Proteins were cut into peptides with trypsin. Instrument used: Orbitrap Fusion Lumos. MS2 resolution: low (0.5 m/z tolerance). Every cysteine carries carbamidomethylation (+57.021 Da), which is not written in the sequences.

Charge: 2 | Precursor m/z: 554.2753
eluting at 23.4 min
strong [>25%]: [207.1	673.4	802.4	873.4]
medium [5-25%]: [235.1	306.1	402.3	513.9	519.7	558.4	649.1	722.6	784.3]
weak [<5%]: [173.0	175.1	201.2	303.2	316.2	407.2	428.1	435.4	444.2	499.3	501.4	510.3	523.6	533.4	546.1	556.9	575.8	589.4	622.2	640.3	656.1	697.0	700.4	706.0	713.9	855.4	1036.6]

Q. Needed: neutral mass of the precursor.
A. That works out to 1106.536 Da: (m/z − 1.00728) × 2.

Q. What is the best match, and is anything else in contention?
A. AYAEDGVVQR, probability 99%

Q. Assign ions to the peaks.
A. {"y1+": 175.1, "a2+": 207.1, "b2+": 235.1, "y2+": 303.2, "b3+": 306.1, "y3+": 402.3, "y4+": 501.4, "y5+": 558.4, "y6+": 673.4, "y7-H2O+": 784.3, "y7+": 802.4, "y8-H2O+": 855.4, "y8+": 873.4, "y9+": 1036.6}

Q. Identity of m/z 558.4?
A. m/z 558.4 is identified as y5+, representing the last 5 residues (GVVQR), charge 1+.

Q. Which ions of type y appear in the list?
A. y1, y2, y3, y4, y5, y6, y7, y8 and y9.